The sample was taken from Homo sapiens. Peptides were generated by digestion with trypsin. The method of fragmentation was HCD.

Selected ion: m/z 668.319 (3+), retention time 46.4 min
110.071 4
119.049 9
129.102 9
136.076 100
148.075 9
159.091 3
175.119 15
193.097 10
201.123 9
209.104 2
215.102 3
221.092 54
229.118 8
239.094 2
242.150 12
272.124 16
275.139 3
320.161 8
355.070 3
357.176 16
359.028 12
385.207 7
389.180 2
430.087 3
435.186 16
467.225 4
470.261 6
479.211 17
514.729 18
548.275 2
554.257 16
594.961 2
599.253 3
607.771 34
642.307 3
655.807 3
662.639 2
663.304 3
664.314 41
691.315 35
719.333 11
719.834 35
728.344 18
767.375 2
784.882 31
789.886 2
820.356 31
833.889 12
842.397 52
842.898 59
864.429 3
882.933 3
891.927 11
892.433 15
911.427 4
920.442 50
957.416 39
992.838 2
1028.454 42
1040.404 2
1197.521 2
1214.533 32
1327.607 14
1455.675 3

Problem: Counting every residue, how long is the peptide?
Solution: A total of 16 residues.

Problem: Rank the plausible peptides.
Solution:
1) YGVDLQLWAHEHSYER	99%

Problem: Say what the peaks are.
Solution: 110.071 H immonium, 136.076 Y immonium, 159.091 W immonium, 175.119 y1, 193.097 a2, 201.123 int(DL-CO), 209.104 int(AH), 215.102 int(VD), 221.092 b2, 229.118 int(DL), 242.150 int(LQ), 272.124 int(GVD), 320.161 b3, 357.176 int(DLQ), 385.207 int(GVDL), 435.186 b4, 467.225 y3, 470.261 int(DLQL), 479.211 y7^2+, 514.729 y8^2+, 548.275 b5, 554.257 y4, 594.961 y14^3+, 599.253 y9-NH3^2+, 607.771 y9^2+, 662.639 precursor-NH3^3+, 664.314 y10^2+, 691.315 y5, 719.333 y11-H2O^2+, 719.834 y11-NH3^2+, 728.344 y11^2+, 784.882 y12^2+, 820.356 y6, 833.889 y13-NH3^2+, 842.397 y13^2+, 842.898 y13^2+ isotope, 882.933 y14-H2O^2+, 891.927 y14^2+, 892.433 y14^2+ isotope, 920.442 y15^2+, 957.416 y7, 1028.454 y8, 1214.533 y9, 1327.607 y10, 1455.675 y11